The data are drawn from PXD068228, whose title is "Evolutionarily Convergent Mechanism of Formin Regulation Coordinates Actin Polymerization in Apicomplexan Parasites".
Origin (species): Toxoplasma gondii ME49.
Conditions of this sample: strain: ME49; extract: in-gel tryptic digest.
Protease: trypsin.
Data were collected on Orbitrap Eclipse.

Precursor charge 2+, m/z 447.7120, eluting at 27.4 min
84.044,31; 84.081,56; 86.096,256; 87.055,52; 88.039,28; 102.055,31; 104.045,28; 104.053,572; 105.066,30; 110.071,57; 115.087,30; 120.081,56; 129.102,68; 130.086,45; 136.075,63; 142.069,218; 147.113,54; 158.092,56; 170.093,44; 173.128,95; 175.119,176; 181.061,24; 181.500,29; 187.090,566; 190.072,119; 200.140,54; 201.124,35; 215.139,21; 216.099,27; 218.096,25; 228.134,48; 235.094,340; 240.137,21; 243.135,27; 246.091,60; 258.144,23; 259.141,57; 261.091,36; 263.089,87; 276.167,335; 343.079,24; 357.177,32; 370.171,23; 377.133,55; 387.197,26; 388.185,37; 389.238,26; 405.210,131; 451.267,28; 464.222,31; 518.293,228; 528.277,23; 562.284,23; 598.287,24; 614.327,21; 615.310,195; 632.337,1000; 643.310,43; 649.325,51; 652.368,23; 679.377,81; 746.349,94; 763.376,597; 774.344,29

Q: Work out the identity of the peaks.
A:
E-H2O immonium	84.044
L/I immonium	86.096
N immonium	87.055
E immonium	102.055
M immonium	104.053
y1-NH3	158.092
y1	175.119
internal NL-CO	200.140
internal LE-CO	215.139
internal MN-CO	218.096
internal NL	228.134
a2	235.094
internal LE	243.135
internal MN	246.091
y2-NH3	259.141
b2	263.089
y2	276.167
internal NLE	357.177
b3	377.133
y3-H2O	387.197
y3-NH3	388.185
y3	405.210
y4	518.293
y5-H2O	614.327
y5-NH3	615.310
y5	632.337
y6-NH3	746.349
y6	763.376

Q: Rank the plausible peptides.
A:
1. MMNLETR (confidence 0.99)